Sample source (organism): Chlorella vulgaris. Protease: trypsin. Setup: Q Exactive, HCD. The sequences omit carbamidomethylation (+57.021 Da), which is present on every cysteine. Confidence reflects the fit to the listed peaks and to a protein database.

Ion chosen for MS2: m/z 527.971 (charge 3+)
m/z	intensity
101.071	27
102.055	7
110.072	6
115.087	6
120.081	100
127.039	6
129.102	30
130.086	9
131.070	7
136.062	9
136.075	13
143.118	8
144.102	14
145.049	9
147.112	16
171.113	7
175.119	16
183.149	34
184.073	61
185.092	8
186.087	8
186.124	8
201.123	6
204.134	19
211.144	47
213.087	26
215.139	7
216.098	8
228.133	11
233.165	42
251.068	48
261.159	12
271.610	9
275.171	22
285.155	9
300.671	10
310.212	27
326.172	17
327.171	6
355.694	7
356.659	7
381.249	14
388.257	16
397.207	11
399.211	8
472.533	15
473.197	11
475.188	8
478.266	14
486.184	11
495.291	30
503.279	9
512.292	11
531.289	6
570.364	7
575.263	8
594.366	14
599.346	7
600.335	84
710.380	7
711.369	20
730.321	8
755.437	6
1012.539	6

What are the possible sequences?
1. LFPLVANVQPDLAGK (confidence 0.99)

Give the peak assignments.
101.071 imm Q, 120.081 imm F, 129.102 y1-H2O, 130.086 y1-NH3, 147.112 y1, 186.124 y2-H2O, 204.134 y2, 233.165 a2, 261.159 b2, 275.171 y3, 285.155 internal VAN, 300.671 y6^2+, 310.212 internal PLV, 326.172 internal PDL, 355.694 y7-H2O^2+, 381.249 internal PLVA, 388.257 y4, 397.207 internal PDLA, 495.291 internal PLVAN, 503.279 y5, 570.364 b5, 600.335 y6, 710.380 y7-H2O, 711.369 y7-NH3, 755.437 b7, 1012.539 y10

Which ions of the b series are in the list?
b2, b5 and b7.

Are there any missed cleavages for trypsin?
There are none.

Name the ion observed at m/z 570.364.
m/z 570.364: b5, the first 5 residues (LFPLV), charge 1+.